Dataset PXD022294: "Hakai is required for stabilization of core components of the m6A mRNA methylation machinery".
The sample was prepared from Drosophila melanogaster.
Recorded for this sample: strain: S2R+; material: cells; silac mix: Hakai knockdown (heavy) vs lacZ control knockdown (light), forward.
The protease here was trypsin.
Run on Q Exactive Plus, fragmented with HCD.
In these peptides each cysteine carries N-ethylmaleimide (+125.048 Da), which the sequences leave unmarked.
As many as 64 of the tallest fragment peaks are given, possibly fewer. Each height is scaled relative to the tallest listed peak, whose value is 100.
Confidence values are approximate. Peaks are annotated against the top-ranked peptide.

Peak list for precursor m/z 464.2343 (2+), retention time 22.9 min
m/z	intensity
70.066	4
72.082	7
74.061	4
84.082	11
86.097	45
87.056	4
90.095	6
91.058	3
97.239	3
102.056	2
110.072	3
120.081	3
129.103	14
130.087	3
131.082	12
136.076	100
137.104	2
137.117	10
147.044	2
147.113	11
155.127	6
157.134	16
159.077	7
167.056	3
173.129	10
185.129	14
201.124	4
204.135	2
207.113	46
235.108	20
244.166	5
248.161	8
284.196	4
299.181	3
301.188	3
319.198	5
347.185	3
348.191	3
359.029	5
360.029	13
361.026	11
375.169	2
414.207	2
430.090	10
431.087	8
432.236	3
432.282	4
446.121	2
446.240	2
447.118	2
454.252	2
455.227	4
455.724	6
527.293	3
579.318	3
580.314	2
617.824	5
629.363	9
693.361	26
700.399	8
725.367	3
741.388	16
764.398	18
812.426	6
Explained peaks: y1 at 147.113 | y2 at 248.161 | y3 at 319.198 | y4 at 432.282 | y5 at 579.318 | y6 at 693.361 | y6^2 at 347.185 | y7 at 764.398 | b2 at 235.108 | y1-18 at 129.103 | y1-17 at 130.087 | y3-18 at 301.188 | y6-64 at 629.363 | y7-64 at 700.399 | a2 at 207.113 | precursor-64^2 at 432.236 | precursor-18^2 at 455.227 | precursor-17^2 at 455.724 | internal-LA-28 at 157.134 | internal-LA at 185.129 | internal-NM[Oxidation]L at 375.169 | immonium T at 74.061 | immonium K-17 at 84.082 | immonium L/I at 86.097 | immonium N at 87.056 | immonium Y at 136.076
Putative peptide: YANM[Oxidation]LATK
Match probability: 0.99
Modifications: oxidation on M4 | Error: +1.0 ppm | Bonds covered: 7 of 7 | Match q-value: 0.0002 | From protein: CDK5RAP3 protein homolog (CG30291, Q95SK3) | Protein positions: 432-439 | Organism: Drosophila melanogaster | Precursor neutral mass: 926.454 Da | Residues the ladder does not order: none